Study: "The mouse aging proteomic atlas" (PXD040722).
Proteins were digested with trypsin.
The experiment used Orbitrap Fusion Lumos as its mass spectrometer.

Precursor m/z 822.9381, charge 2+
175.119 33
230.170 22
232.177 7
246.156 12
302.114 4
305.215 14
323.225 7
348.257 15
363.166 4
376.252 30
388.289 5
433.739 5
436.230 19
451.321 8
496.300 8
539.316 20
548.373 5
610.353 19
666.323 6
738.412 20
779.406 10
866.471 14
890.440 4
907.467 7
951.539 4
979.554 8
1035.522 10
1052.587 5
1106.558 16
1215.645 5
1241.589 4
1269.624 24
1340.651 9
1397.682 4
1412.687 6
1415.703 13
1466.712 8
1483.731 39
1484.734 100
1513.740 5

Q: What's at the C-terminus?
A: Arginine [R].

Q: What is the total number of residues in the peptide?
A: 11 residues long.

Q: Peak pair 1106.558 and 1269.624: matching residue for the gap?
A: The distance between the peaks is 163.066, which fits the residue mass of tyrosine (Y), 163.063.

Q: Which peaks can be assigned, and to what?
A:
y1	175.119
y2	246.156
y3	436.230
y5	666.323
y6	779.406
y7	907.467
y8	1035.522
y9	1106.558
y10	1269.624
b1	376.252
b2	539.316
b3	610.353
b4	738.412
b5	866.471
b6	979.554
y7-NH3	890.440
a1	348.257
int YAQ	363.166
intact tag	305.215

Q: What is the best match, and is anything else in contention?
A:
1. [TMTpro]-AYAQQLTEW[Trp->Kynurenin]AR, probability 0.90

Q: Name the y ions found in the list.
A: y1, y2, y3, y5, y6, y7, y8, y9 and y10.